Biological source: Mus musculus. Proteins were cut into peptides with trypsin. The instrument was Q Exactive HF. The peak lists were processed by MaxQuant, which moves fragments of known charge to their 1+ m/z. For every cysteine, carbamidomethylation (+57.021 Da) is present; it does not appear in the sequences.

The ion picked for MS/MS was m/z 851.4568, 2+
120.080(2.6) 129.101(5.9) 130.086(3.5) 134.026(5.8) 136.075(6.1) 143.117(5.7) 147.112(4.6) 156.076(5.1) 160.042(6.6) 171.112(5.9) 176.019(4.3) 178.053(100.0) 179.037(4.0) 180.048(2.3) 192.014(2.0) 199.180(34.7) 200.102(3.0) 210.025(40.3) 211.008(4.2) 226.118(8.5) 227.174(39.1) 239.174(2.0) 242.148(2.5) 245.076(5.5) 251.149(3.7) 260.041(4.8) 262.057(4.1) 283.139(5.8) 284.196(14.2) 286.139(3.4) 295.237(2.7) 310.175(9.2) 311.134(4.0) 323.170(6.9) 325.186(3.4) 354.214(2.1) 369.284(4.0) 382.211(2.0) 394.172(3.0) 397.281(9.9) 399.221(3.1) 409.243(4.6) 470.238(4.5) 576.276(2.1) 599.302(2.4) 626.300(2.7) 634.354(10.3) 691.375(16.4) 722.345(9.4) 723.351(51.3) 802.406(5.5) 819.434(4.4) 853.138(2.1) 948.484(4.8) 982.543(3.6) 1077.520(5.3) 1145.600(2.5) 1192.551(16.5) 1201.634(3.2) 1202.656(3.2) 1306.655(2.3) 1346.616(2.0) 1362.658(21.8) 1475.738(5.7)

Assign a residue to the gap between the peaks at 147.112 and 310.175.
The gap equals 163.063 and corresponds to tyrosine (Y), which has a residue mass of 163.063.

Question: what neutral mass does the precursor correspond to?
1700.899 Da, obtained as 2 × (m/z − 1.00728).

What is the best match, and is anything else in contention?
ILIGIDEEQGPQVYK, 0.99

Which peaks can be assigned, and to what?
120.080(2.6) [?] 129.101(5.9) [y1-H2O] 130.086(3.5) [y1-NH3] 134.026(5.8) [?] 136.075(6.1) [imm Y] 143.117(5.7) [?] 147.112(4.6) [y1] 156.076(5.1) [?] 160.042(6.6) [?] 171.112(5.9) [?] 176.019(4.3) [?] 178.053(100.0) [?] 179.037(4.0) [?] 180.048(2.3) [?] 192.014(2.0) [?] 199.180(34.7) [a2] 200.102(3.0) [?] 210.025(40.3) [?] 211.008(4.2) [?] 226.118(8.5) [?] 227.174(39.1) [b2] 239.174(2.0) [?] 242.148(2.5) [?] 245.076(5.5) [?] 251.149(3.7) [?] 260.041(4.8) [?] 262.057(4.1) [?] 283.139(5.8) [int(QGP)] 284.196(14.2) [int(LIG)] 286.139(3.4) [int(GID)] 295.237(2.7) [?] 310.175(9.2) [y2] 311.134(4.0) [?] 323.170(6.9) [?] 325.186(3.4) [int(PQV)] 354.214(2.1) [?] 369.284(4.0) [a4] 382.211(2.0) [?] 394.172(3.0) [?] 397.281(9.9) [b4] 399.221(3.1) [int(IGID)] 409.243(4.6) [y3] 470.238(4.5) [?] 576.276(2.1) [?] 599.302(2.4) [?] 626.300(2.7) [?] 634.354(10.3) [y5] 691.375(16.4) [y6] 722.345(9.4) [?] 723.351(51.3) [?] 802.406(5.5) [y7-NH3] 819.434(4.4) [y7] 853.138(2.1) [?] 948.484(4.8) [y8] 982.543(3.6) [?] 1077.520(5.3) [y9] 1145.600(2.5) [?] 1192.551(16.5) [y10] 1201.634(3.2) [?] 1202.656(3.2) [?] 1306.655(2.3) [?] 1346.616(2.0) [?] 1362.658(21.8) [y12] 1475.738(5.7) [y13]

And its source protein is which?
Proteasome subunit alpha type-6 (Psma6, Q9QUM9), residues 139 to 153.

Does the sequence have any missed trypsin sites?
No.

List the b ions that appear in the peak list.
b2 and b4.